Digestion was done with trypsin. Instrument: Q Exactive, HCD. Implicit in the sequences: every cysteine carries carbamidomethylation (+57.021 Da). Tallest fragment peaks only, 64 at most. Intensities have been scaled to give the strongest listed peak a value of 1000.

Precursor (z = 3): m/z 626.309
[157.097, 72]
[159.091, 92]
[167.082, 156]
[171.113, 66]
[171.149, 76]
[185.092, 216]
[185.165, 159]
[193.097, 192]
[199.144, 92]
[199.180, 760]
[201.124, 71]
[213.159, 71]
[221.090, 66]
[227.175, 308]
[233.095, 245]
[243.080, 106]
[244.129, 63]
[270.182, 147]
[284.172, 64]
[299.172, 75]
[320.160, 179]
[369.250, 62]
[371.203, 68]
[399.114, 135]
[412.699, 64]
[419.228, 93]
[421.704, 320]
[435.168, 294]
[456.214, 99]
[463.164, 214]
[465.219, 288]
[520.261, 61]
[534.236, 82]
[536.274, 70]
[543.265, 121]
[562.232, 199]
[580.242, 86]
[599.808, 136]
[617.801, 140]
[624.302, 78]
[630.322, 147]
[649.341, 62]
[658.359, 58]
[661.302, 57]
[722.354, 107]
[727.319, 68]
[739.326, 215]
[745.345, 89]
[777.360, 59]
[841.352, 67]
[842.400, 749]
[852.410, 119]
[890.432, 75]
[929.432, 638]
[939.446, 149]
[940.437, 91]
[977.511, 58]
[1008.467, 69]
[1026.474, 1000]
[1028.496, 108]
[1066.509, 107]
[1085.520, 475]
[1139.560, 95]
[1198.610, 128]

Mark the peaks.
[(284.17, "y2"), (371.20, "y3"), (630.32, "y6"), (745.35, "y7"), (842.40, "y8"), (421.70, "y8²⁺"), (929.43, "y9"), (465.22, "y9²⁺"), (1028.50, "y10"), (1085.52, "y11"), (543.27, "y11²⁺"), (1198.61, "y12"), (599.81, "y12²⁺"), (649.34, "y13²⁺"), (580.24, "b5"), (412.70, "y8-H2O²⁺"), (456.21, "y9-H2O²⁺"), (243.08, "b2-H2O"), (463.16, "b4-H2O"), (562.23, "b5-H2O"), (661.30, "b6-H2O"), (233.10, "a2"), (157.10, "internal-GV"), (167.08, "internal-SP-H2O"), (171.11, "internal-IG"), (171.15, "internal-VV-CO"), (185.09, "internal-SP"), (185.17, "internal-VI-CO"), (193.10, "internal-GY-CO"), (199.14, "internal-VV"), (213.16, "internal-VI"), (221.09, "internal-GY"), (244.13, "internal-GVS"), (270.18, "internal-VIG"), (320.16, "internal-GYV"), (369.25, "internal-VVIG"), (419.23, "internal-GYVV")]

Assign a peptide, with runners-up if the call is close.
  EMGYVVIGVSPDSTASHK (prob. 99%)

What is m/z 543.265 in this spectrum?
m/z 543.265 corresponds to y11²⁺, i.e. the last 11 residues (GVSPDSTASHK), charge 2+.

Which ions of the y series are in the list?
y2, y3, y6, y7, y8, y9, y10, y11, y12 and y13.

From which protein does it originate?
thioredoxin-dependent peroxiredoxin (aq_495, O66785), residues 64 to 81.

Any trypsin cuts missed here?
No, none.